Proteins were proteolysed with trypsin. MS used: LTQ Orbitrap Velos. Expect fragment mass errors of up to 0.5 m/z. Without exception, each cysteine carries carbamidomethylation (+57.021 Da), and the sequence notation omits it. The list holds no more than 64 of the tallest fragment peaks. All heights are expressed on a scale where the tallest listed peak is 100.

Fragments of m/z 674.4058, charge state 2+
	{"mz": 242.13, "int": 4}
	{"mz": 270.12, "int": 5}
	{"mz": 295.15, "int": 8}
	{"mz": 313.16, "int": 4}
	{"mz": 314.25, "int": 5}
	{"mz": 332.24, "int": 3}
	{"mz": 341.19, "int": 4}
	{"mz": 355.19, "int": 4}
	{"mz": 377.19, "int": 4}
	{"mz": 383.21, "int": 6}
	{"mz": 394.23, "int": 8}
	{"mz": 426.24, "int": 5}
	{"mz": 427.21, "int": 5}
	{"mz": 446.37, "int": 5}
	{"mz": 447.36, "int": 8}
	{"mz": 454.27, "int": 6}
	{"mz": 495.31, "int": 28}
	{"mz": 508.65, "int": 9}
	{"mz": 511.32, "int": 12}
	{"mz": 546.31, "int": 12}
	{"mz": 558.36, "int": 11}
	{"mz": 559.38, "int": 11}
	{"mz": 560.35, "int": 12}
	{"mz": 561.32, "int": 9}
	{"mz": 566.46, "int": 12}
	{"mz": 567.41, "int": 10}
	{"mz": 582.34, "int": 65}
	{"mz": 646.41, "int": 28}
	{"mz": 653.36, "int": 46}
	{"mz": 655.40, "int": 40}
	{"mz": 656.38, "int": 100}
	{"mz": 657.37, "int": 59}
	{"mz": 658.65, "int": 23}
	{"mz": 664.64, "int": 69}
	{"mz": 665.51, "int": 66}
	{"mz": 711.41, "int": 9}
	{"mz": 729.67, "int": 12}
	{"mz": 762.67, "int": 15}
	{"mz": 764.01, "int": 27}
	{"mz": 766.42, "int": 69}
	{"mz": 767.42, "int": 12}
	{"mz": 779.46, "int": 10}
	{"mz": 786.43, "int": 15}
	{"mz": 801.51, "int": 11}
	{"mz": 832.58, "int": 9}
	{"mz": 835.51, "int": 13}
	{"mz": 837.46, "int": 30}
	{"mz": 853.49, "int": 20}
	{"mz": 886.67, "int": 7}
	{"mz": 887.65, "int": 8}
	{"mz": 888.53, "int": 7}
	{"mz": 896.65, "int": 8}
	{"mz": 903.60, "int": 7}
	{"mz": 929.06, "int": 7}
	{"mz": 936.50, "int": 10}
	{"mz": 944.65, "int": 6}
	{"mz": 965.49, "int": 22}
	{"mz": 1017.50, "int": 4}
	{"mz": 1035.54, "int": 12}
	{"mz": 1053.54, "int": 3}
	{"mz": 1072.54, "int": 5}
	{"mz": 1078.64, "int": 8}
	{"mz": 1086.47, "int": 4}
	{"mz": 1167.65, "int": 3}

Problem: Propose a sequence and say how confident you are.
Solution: VAVLQALASTVNR(+6), 99%

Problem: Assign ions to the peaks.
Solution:
  242.13 a3
  270.12 b3
  295.15 y2
  355.19 a4
  377.19 y3-NH3
  383.21 b4
  394.23 y3
  495.31 y4
  511.32 b5
  582.34 y5 or b6
  653.36 y6
  766.42 y7
  767.42 y7 isotope
  835.51 b9-H2O
  837.46 y8
  853.49 b9
  936.50 b10-H2O
  965.49 y9
  1035.54 b11-H2O
  1053.54 b11
  1078.64 y10
  1167.65 b12

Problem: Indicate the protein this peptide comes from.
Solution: Small ribosomal subunit protein mS39 (PTCD3, Q96EY7), residues 68 to 80.

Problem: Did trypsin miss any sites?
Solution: No, none.

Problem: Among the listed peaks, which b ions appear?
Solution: b3, b4, b5, b9, b11 and b12.